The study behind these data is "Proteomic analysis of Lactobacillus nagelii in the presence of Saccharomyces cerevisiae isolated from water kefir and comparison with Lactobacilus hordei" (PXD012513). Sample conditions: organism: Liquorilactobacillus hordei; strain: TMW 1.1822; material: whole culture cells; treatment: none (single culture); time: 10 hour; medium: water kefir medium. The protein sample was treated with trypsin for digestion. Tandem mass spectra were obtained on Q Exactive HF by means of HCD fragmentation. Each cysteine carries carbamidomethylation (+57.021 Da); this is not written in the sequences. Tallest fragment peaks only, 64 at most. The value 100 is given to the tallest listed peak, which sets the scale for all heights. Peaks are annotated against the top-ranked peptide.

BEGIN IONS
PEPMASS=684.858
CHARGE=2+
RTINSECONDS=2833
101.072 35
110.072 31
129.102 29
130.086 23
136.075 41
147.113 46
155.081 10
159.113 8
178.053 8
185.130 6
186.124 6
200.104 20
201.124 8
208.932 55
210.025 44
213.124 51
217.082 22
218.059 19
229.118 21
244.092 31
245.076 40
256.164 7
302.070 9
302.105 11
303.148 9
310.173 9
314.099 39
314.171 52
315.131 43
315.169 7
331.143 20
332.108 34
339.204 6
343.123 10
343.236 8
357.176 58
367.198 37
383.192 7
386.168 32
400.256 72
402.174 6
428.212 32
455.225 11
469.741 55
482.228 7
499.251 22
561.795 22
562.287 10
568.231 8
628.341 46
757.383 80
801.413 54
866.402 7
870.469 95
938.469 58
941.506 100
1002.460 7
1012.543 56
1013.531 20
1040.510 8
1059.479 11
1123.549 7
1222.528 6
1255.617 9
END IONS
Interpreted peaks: immonium Q (101.07); y(1)-H2O (129.10); y(1)-NH3 (130.09); y(1) (147.11); PG internal (155.08); AL internal (185.13); QA internal (200.10); a(2) (201.12); b(2) (229.12); DQ internal (244.09); AAL internal (256.16); ALE internal (314.17); DQA internal (315.13); b(3) (357.18); DQAA internal (386.17); y(4) (400.26); b(4) (428.21); b(5)-NH3 (482.23); b(5) (499.25); y(11)-H2O^2 (561.80); y(11)-NH3^2 (562.29); y(6) (628.34); y(7) (757.38); y(8) (870.47); y(9) (941.51); y(10) (1012.54); y(12) (1255.62)
Assignment: IDQAALENNPGVK (prob. 99%)
Formula: C58H97N17O21 | Explained intensity: 55% | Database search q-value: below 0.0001